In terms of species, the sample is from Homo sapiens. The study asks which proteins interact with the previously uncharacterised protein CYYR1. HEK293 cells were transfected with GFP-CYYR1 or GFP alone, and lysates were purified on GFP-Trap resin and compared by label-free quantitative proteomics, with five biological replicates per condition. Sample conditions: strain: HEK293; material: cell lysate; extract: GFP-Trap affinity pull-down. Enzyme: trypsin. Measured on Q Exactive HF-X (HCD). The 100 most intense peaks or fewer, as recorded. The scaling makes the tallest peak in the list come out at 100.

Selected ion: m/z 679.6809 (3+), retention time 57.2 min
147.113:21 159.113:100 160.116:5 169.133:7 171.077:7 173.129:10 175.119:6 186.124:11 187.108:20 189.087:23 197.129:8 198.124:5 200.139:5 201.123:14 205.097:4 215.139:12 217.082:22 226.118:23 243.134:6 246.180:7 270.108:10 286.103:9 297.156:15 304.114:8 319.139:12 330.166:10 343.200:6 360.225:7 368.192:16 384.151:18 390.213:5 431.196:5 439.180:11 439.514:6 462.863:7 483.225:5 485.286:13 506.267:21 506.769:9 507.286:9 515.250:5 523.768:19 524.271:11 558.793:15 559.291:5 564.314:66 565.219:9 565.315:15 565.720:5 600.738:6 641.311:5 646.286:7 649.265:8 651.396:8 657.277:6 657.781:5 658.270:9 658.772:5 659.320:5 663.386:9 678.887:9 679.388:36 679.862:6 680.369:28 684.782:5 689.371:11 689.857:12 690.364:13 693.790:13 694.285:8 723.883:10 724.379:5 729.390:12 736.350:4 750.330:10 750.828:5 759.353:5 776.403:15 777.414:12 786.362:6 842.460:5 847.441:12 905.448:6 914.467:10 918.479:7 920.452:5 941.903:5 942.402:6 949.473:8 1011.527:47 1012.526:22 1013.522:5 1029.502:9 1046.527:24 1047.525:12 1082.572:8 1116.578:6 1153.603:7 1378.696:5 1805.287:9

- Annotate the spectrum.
  147.11 = y1; 189.09 = a2; 217.08 = b2; 286.10 = b3-18; 297.16 = int(PQA); 304.11 = b3; 330.17 = int(ESL); 368.19 = int(PQAA); 506.27 = y8^2+; 506.77 = y8^2+ iso1; 641.31 = b6-18; 659.32 = b6; 689.37 = y5; 689.86 = y12^2+; 690.36 = y12^2+ iso1; 914.47 = y7; 1011.53 = y8; 1012.53 = y8 iso1; 1013.52 = y8 iso2; 1082.57 = y9; 1153.60 = y10; 1378.70 = y12

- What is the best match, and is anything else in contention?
  SESLELPQAAPPQIYHEK - 99%

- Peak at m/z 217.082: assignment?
  m/z 217.082, ion b2, the first 2 residues (SE), charge 1+.

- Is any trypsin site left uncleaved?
  No.